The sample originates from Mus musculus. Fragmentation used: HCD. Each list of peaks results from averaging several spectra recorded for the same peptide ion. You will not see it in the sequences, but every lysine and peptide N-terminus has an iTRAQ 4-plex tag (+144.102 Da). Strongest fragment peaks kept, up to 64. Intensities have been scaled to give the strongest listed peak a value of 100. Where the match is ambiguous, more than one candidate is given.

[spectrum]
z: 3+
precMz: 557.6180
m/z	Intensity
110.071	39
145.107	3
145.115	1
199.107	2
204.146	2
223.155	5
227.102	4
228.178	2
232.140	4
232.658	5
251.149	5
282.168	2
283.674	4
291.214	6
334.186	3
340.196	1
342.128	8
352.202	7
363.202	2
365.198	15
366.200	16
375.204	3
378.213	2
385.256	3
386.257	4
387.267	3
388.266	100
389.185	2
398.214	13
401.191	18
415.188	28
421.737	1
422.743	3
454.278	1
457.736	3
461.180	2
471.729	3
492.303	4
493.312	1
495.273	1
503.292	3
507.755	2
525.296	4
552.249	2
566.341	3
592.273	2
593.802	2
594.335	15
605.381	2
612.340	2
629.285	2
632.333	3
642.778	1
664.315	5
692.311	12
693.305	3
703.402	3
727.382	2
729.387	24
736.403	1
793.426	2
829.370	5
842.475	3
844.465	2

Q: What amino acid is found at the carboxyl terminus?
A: That is lysine (K).

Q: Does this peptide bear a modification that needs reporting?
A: Yes, the peptide is modified: phosphorylation on S3.

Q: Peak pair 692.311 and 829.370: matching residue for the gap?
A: Difference 137.059, in line with histidine (H) (residue mass 137.059).

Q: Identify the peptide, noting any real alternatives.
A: SPS[+79.9663]PVHLPEDPK, probability 95%

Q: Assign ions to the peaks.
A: 110.071 imm. H, 145.107 intact tag, 199.107 internal PE-CO, 204.146 a1, 223.155 internal HL-CO, 227.102 internal PE, 232.140 b1, 251.149 internal HL, 291.214 y1, 334.186 internal PVH, 342.128 internal PED, 365.198 y5^2+, 366.200 b6-H3PO4^2+, 388.266 y2, 398.214 b3-H3PO4, 415.188 b6^2+, 421.737 y6^2+, 422.743 b7-H3PO4^2+, 461.180 internal PS[+79.9663]PV, 471.729 b7^2+, 503.292 y3, 594.335 b5-H3PO4, 632.333 y4, 664.315 a5, 692.311 b5, 693.305 b5 isotope, 729.387 y5, 829.370 b6, 842.475 y6

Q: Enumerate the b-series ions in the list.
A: b1, b5, b6 and b7.

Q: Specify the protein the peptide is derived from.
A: La-related protein 4B (Larp4b, Q6A0A2), residues 601 to 612.

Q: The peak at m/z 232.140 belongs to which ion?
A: The ion observed at m/z 232.140 is b1. It represents the first residue (S), charge 1+.